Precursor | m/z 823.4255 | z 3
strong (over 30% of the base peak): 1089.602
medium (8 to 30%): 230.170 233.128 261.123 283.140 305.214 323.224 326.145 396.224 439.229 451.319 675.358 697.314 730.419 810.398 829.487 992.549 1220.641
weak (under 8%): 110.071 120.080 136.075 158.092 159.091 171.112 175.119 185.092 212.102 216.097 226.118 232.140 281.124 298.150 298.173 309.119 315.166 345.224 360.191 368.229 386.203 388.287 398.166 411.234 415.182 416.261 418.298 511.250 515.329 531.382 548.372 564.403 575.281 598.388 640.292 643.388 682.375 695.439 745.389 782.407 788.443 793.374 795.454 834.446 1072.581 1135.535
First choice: IGEDPQGIPNNLMPYVSQVAIGR
Conf.: very strong, 99%
Mods: none
Monoisotopic mass: 2467.2529 Da
Precursor error: +0.7 ppm
Share of listed intensity explained: 73%
Cleavages seen: 17 of 22
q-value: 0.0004
Source protein: UDP-glucose 4-epimerase (Gale, Q8R059)
Protein positions: 196-218
Species: Mus musculus
Residues the ladder does not order: I1-G2, E3-D4, P5-Q6, P9-N11
Explained peaks:
ion	m/z
y10	1089.602
b8	810.398
y7	730.419
int PNN	326.145
y8	829.487
int PY	261.123
int PY-CO	233.128
y9	992.549
y11	1220.641
int IPNN	439.229
b7	697.314
int PQGI	396.224
int PQG	283.140
int PN	212.102
int PQ	226.118
y1	175.119
b11	1135.535
immonium Y	136.075
y5	515.329
y4	416.261
y2	232.140
b4	415.182
int PYV	360.191
y6	643.388
int PYVSQ	575.281
b6	640.292
int VSQ	315.166
y3	345.224
int SQ	216.097
int SQVA	386.203
a8	782.407
b2	171.112
y10-NH3	1072.581
y1-NH3	158.092
b8-NH3	793.374
int DPQG	398.166

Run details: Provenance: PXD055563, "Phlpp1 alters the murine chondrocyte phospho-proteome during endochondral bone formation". The sample was obtained from Mus musculus. Recorded for this sample: material: chondrocytes; extract: total protein (unenriched); fraction: 01. Protease used: trypsin. The mass spectrometer was Orbitrap Fusion Lumos.